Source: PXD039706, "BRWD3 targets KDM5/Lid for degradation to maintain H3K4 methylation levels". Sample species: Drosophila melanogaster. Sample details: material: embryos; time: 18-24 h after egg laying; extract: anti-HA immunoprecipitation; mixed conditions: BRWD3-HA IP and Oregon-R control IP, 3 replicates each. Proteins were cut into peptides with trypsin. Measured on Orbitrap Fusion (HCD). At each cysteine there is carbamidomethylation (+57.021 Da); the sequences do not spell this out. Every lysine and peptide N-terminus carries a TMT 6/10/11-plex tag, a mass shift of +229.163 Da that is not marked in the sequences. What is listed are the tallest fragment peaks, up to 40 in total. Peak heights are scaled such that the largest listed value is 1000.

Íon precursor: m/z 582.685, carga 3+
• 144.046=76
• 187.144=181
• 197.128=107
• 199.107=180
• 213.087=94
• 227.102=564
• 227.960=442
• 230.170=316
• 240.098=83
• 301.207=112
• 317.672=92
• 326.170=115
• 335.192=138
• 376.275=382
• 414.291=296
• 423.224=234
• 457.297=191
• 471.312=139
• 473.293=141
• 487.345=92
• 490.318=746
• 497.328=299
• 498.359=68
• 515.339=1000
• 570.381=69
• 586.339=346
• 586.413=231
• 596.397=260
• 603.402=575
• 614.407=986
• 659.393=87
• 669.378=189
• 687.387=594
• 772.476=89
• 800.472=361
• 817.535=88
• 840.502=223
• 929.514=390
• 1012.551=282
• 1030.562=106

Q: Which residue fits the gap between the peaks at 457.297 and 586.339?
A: The spacing of 129.042 matches glutamate (E), whose residue mass is 129.043.

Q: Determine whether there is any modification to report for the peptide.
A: No, nothing to report.

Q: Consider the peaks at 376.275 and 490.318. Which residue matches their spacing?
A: With a residue mass of 114.043, asparagine (N) matches the gap of 114.043.

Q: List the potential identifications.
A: LNETLETILNK
Confidence: firm, 99%

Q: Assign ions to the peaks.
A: 376.275 = y(1), 490.318 = y(2), 603.402 = y(3), 817.535 = y(5), 457.297 = b(2), 586.339 = b(3), 687.387 = b(4), 800.472 = b(5), 929.514 = b(6), 1030.562 = b(7), 473.293 = y(2)-NH3, 669.378 = b(4)-H2O, 1012.551 = b(7)-H2O, 659.393 = a(4), 772.476 = a(5), 230.170 = whole tag

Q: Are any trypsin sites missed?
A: No.

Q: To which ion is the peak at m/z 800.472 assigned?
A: The ion b(5) accounts for m/z 800.472: the first 5 residues (LNETL), charge 1+.